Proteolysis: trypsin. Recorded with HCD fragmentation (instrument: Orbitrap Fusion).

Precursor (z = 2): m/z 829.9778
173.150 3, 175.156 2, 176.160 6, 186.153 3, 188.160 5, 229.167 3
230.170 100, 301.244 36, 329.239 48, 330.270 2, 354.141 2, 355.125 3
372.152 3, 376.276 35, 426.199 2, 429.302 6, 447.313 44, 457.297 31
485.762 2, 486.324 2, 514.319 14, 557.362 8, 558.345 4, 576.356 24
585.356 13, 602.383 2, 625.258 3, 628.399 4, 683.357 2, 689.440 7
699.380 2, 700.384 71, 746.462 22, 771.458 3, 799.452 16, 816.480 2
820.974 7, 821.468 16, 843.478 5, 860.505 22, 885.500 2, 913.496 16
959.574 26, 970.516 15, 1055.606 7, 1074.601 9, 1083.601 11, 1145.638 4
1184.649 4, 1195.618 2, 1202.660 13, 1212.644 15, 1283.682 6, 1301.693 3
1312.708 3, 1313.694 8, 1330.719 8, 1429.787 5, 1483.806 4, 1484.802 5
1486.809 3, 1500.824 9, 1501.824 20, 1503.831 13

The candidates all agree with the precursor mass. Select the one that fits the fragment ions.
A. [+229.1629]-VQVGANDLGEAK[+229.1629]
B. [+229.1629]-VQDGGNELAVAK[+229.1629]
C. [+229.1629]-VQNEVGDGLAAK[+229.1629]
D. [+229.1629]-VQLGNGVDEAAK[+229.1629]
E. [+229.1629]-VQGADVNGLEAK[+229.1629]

Best fit: E

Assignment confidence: 99%
Interpreted peaks: whole tag 230.170, a(1) 301.244, b(1) 329.239, QGAD internal 372.152, y(1) 376.276, a(2) 429.302, y(2) 447.313, b(2) 457.297, a(3) 486.324, b(3) 514.319, a(4) 557.362, y(3)-18 558.345, y(3) 576.356, b(4) 585.356, b(5)-17 683.357, y(4) 689.440, b(5) 700.384, y(5) 746.462, a(6) 771.458, b(6) 799.452, prec-18^2 820.974, prec-17^2 821.468, y(6)-17 843.478, y(6) 860.505, a(7) 885.500, b(7) 913.496, y(7) 959.574, b(8) 970.516, a(9) 1055.606, y(8) 1074.601, b(9) 1083.601, y(9) 1145.638, y(10)-18 1184.649, b(10)-17 1195.618, y(10) 1202.660, b(10) 1212.644, b(11) 1283.682, y(11)-18 1312.708, y(11)-17 1313.694, y(11) 1330.719